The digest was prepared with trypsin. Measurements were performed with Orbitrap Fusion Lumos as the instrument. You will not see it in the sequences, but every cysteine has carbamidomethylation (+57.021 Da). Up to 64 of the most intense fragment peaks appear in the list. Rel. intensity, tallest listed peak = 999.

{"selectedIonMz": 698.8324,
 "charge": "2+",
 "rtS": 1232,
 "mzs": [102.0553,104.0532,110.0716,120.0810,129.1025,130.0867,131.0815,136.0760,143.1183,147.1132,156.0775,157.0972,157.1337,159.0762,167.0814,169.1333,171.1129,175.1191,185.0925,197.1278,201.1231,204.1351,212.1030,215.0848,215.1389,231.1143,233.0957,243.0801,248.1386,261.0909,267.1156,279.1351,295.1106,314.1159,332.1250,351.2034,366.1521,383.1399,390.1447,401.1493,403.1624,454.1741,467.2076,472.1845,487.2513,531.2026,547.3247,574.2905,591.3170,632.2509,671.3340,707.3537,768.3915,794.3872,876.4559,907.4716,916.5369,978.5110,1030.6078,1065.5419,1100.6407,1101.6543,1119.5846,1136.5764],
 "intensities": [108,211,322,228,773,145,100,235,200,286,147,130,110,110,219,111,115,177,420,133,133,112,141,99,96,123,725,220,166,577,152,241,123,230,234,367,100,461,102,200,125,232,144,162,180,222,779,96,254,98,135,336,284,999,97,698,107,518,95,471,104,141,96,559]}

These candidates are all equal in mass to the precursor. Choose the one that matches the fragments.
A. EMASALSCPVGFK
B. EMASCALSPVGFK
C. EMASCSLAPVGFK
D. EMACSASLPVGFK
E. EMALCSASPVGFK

Option: A; peptide: EMASALSCPVGFK. The counts of b and y ions that match are 11 for A, 8 for B, 8 for C, 7 for D and 7 for E.

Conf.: confident
Fragment matches: y7 (794.39), y5 (547.32), y1-18 (129.10), a2 (233.10), y8 (907.47), b2 (261.09), y11 (1136.58), y9 (978.51), y10 (1065.54), y3 (351.20), y6 (707.35), y1 (147.11), b3 (332.13), b3-18 (314.12), imm. F (120.08), b2-18 (243.08), imm. M (104.05), b4-18 (401.15), b5-18 (472.18), y1-17 (130.09), int(PV) (197.13), int(LS) (201.12), int(VG) (157.10), int(PV-28) (169.13), int(AS) (159.08), a1 (102.06), int(AS-28) (131.08)